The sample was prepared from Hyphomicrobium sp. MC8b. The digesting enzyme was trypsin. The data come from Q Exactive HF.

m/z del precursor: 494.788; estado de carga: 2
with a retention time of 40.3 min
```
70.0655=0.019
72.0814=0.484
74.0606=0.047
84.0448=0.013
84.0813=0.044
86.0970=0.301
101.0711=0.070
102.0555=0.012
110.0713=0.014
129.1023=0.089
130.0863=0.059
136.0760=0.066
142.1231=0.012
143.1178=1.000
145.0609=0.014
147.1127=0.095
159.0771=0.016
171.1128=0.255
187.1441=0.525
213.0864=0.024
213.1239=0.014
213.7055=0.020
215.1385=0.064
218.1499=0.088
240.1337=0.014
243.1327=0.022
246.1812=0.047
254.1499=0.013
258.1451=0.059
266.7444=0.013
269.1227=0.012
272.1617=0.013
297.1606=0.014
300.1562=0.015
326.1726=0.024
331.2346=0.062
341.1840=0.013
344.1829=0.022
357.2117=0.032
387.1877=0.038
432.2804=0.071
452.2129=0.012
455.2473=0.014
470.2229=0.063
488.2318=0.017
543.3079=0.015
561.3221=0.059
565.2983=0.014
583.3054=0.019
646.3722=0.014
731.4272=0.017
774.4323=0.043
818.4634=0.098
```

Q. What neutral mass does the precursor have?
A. 987.561 Da; that is (m/z − 1.00728) times 2.

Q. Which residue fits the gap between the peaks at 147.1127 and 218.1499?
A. Gap 71.0372: alanine (A), residue mass 71.0371.

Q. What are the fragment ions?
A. 72.0814 [V immonium] | 74.0606 [T immonium] | 84.0448 [E-18 immonium] | 84.0813 [K-17 immonium] | 86.0970 [L/I immonium] | 102.0555 [E immonium] | 129.1023 [y1-18] | 130.0863 [y1-17] | 143.1178 [a2] | 145.0609 [SG internal] | 147.1127 [y1] | 171.1128 [b2] | 187.1441 [TL-28 internal] | 215.1385 [TL internal] | 218.1499 [y2] | 240.1337 [b3-18] | 243.1327 [LE internal] | 258.1451 [b3] | 272.1617 [y5-18^2+] | 297.1606 [b4-18] | 300.1562 [GLE internal] | 326.1726 [LET-18 internal] | 331.2346 [y3] | 344.1829 [LET internal] | 357.2117 [y7-18^2+] | 387.1877 [SGLE internal] | 432.2804 [y4] | 543.3079 [y5-18] | 561.3221 [y5] | 731.4272 [y7] | 818.4634 [y8]

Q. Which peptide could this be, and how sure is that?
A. AVSGLETLAK
Assignment confidence: very high
Other contenders: -